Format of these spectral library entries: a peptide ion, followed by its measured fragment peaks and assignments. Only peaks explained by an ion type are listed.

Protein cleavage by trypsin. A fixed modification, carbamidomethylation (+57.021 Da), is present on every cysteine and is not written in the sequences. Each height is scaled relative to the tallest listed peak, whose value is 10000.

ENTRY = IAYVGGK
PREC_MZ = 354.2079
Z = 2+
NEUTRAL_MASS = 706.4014
m/z (Th)     abundance    Ion
72.081       895          immonium V
84.081       1652         immonium K-NH3
86.096       10000        immonium L/I
129.102      1987         y1-H2O
130.086      475          y1-NH3
136.076      1967         immonium Y
147.113      1003         y1
157.133      2054         a2
185.128      1019         b2
204.135      845          y2
207.112      311          int AY-CO
235.107      565          int AY
243.145      285          y3-H2O
261.155      3323         y3
360.223      1329         y4
523.286      1577         y5
594.323      1689         y6
//
Confidence: confident, 99%

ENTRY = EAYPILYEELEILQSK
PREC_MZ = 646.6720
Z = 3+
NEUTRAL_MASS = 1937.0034
m/z (Th)     abundance    Ion
84.081       2558         immonium K-NH3
86.095       8558         immonium L/I
102.054      3260         a1
173.094      2561         a2
201.086      2853         b2
345.179      4891         y3-NH3
372.177      2853         int EEL
475.291      9474         y4
556.273      8660         b5-H2O
574.286      3260         b5
588.371      6628         y5
616.334      3667         int PILYE
687.368      4186         b6
699.406      4497         y6-H2O
717.415      10000        y6
830.500      6446         y7
959.551      6112         y8
1070.566     4295         y9-H2O
1088.577     4308         y9
//
Confidence: confident, 99%

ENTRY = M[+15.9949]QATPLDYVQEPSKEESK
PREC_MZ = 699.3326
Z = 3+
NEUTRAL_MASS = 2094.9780
m/z (Th)     abundance    Ion
183.150      641          int PL-CO
201.124      4944         int LD-CO
211.144      712          int PL
212.103      939          b2-CH4SO
216.136      632          y2-H2O
229.119      925          int LD
234.145      3579         y2
259.074      2651         b2-NH3
276.101      4675         b2
283.141      683          b3-CH4SO
326.172      5312         int PLD
345.175      883          y3-H2O
347.139      4663         b3
430.174      624          b4-H2O
448.186      3159         b4
489.234      1060         int PLDY
492.236      646          y4
620.327      745          y5
658.309      645          int PSKEES
773.349      2163         b7
804.410      10000        y7
824.909      4197         y14(2+)
872.423      1050         b8-CH4SO
875.433      1061         y15(2+)
910.951      1037         y16(2+)
915.443      2041         y8-H2O
933.453      2177         y8
936.420      770          b8
1044.497     4629         y9-NH3
1061.516     2416         y9
1160.584     2668         y10
1323.647     992          y11
1438.680     1915         y12
//
Confidence: confident, 99%

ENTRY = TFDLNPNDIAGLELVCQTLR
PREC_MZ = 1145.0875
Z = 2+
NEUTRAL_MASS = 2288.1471
m/z (Th)     abundance    Ion
288.206      2028         y2
364.152      6450         b3
414.203      1296         int NDIA
477.241      1699         b4
517.301      1613         y4
574.247      1936         b5-NH3
591.279      2676         b5
776.401      3547         y6
889.490      4839         y7
900.381      2029         b8-NH3
1131.611     1941         y9
1188.652     10000        y10
1259.663     6519         y11
1372.769     7104         y12
//
Confidence: fairly confident, 95%
Other candidates: TFDLNPNNIAGLELVCQTLR at M+1, doubtful, 5%